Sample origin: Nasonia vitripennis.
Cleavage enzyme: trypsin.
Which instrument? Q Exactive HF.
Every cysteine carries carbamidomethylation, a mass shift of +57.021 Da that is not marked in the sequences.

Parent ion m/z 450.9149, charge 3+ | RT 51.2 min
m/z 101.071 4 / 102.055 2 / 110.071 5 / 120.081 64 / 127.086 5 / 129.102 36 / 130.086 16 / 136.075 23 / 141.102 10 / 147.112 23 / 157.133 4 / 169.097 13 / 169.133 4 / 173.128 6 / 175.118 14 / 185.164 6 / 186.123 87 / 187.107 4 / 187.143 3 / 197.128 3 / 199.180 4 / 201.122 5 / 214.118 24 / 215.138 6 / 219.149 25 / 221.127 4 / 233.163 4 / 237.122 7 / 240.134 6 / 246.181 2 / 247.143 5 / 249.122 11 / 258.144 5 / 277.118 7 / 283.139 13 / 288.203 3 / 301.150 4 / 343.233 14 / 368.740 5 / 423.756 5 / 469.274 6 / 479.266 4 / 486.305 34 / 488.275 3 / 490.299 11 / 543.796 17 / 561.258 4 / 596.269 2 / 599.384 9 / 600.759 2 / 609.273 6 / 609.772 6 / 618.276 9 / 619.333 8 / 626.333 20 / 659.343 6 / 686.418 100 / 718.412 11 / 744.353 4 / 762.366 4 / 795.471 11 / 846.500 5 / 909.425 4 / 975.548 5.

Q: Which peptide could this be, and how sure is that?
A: VFEEKVEFPVK
Probability: 99%

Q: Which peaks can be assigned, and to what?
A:
  120.081 F immonium
  129.102 y1-H2O
  219.149 a2
  147.112 y1
  626.333 y10 2+
  543.796 y9-H2O 2+
  130.086 y1-NH3
  343.233 y3
  718.412 y6
  490.299 y4
  247.143 b2
  423.756 y7 2+
  975.548 y8
  846.500 y7
  479.266 y8-H2O 2+
  488.275 y8 2+
  246.181 y2
  102.055 E immonium
Probable co-eluting peptide: NVSLPTLR (2+, m/z 450.27): y1 175.118, b2 214.118, y2 288.203, b3 301.150, y4 486.305, y5 599.384, y6 686.418